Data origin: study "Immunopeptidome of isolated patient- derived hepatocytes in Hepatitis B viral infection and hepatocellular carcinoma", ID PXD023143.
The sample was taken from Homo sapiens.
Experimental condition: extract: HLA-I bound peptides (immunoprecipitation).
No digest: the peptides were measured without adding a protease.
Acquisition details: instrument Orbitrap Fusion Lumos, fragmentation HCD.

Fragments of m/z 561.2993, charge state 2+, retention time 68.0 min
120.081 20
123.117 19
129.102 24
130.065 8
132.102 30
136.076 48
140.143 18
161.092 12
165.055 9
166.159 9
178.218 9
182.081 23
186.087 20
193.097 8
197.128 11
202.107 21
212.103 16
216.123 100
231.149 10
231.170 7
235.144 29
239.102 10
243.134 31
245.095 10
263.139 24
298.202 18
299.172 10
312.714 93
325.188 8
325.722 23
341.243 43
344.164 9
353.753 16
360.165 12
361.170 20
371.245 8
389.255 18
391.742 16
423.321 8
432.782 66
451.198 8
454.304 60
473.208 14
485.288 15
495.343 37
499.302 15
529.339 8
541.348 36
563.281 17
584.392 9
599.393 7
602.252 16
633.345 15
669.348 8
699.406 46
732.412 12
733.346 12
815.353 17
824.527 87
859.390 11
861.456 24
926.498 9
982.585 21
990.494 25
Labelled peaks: y1 +I (132.102), y6 (733.346), b3 +KLF (389.255), b5 +PM[+15.9949] (633.345), b6 +V (732.412), b7 +E (861.456), b8 +E (990.494), y2-H2O (243.134), y6-CH4SO (669.348), b3-H2O (371.245), b4-NH3++ (235.144), b8-CH4SO (926.498), immonium F (120.081)
Matches:
* KLFPM[+15.9949]VEEI, very strong
Mods: oxidation on M5 | Molecular formula: C52H84N10O15S | Error: +0.2 ppm | Intensity explained: 17% | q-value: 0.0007 | Species: Homo sapiens | Neutral mass: 1120.584 Da